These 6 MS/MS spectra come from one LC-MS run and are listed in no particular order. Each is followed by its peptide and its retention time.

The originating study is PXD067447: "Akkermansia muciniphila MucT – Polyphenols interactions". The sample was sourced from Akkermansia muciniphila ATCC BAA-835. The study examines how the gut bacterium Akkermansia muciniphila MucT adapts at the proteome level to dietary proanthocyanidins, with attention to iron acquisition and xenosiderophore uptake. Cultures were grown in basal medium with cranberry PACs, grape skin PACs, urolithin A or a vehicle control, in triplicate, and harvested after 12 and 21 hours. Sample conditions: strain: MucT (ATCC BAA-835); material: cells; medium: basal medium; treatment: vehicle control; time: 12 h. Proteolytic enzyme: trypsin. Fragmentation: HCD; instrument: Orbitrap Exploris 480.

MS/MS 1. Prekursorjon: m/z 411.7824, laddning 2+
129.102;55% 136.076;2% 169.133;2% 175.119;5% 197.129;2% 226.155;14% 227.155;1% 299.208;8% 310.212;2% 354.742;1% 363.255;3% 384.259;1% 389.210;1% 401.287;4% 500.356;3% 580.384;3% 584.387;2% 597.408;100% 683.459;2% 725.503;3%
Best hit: PKPVLLR
Reliability: very high, 99%
Explained peaks:
175.12 y1
401.29 y3
500.36 y4
597.41 y5
299.21 y5++
725.50 y6
363.26 y6++
226.16 b2
384.26 y3-NH3
580.38 y5-NH3
354.74 y6-NH3++
169.13 int. PV-CO
197.13 int. PV
310.21 int. PVL
Elution time: 14.0 minutes

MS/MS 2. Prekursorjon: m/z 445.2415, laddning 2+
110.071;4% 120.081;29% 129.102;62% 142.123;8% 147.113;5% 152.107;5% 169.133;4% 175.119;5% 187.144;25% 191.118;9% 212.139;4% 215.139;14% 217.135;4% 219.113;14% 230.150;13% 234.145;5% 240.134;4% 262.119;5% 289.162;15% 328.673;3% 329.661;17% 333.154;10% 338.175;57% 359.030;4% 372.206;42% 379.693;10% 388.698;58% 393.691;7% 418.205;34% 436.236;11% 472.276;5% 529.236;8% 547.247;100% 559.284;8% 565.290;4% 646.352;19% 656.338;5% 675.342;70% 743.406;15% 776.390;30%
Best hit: LTKEEGGR
Reliability: very high, 99%
Explained peaks:
175.12 y1
289.16 y3
418.21 y4
547.25 y5
675.34 y6
338.18 y6++
776.39 y7
388.70 y7++
215.14 b2
472.28 b4
529.24 y5-H2O
329.66 y6-NH3++
379.69 y7-H2O++
187.14 a2
436.24 prec-H2O++
212.14 int. TK-H2O
230.15 int. TK
Elution time: 26.6 minutes

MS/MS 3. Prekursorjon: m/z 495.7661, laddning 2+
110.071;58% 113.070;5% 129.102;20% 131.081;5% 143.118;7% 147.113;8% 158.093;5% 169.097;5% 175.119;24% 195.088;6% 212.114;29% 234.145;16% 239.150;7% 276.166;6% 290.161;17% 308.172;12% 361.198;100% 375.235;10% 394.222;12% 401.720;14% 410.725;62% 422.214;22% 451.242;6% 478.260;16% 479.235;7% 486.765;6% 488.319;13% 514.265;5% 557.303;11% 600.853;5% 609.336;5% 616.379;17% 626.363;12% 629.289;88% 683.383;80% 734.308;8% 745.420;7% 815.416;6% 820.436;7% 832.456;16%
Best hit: ASSQ(deam)QLVTR
Reliability: very high, 98%
Explained peaks:
175.12 y1
276.17 y2
375.24 y3
488.32 y4
616.38 y5
745.42 y6
832.46 y7
158.09 y1-NH3
451.24 y8-H2O++
131.08 a2
Elution time: 11.2 minutes

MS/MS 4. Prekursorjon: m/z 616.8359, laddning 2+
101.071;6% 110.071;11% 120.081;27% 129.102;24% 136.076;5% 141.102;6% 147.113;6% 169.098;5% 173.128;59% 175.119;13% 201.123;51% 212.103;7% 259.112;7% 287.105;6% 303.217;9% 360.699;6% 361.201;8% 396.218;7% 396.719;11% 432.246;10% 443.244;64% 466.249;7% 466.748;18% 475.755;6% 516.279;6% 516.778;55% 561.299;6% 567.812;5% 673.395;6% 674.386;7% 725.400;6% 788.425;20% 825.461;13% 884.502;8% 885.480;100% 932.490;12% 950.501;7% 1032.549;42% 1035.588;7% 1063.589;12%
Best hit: TVFPNLQ(deam)EKR
Reliability: high, 95%
Explained peaks:
175.12 y1
303.22 y2
561.30 y4
674.39 y5
788.43 y6
885.48 y7
443.24 y7++
1032.55 y8
516.78 y8++
201.12 b2
173.13 a2
212.10 int. PN
120.08 immonium F
Elution time: 22.1 minutes

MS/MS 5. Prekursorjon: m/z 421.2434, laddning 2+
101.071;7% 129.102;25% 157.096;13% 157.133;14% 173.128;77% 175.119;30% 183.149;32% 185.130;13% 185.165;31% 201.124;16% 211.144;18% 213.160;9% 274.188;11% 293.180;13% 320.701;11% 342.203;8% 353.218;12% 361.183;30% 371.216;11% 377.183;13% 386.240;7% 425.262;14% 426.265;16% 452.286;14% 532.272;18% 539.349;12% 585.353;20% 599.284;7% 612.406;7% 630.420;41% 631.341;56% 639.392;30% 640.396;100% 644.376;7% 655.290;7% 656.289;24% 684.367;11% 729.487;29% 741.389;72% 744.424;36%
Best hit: PLVEEVR
Reliability: very high, 98%
Explained peaks:
175.12 y1
274.19 y2
532.27 y4
631.34 y5
744.42 y6
211.14 b2
183.15 a2
342.20 int. LVE
Elution time: 16.2 minutes

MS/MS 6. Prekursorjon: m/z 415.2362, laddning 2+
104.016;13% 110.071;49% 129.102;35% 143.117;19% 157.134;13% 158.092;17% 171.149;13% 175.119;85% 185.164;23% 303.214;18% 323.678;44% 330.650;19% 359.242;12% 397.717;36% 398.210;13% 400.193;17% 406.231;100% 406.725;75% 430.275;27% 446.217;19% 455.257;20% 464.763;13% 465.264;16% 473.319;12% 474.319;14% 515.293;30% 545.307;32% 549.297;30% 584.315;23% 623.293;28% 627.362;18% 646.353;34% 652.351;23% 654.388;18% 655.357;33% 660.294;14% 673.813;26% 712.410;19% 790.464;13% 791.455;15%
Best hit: QRDALAR
Reliability: very high, 98%
Explained peaks:
175.12 y1
359.24 y3
430.28 y4
545.31 y5
400.19 b3
584.32 b5
655.36 b6
158.09 y1-NH3
627.36 a6
406.23 prec-H2O++
406.73 prec-NH3++
Elution time: 9.0 minutes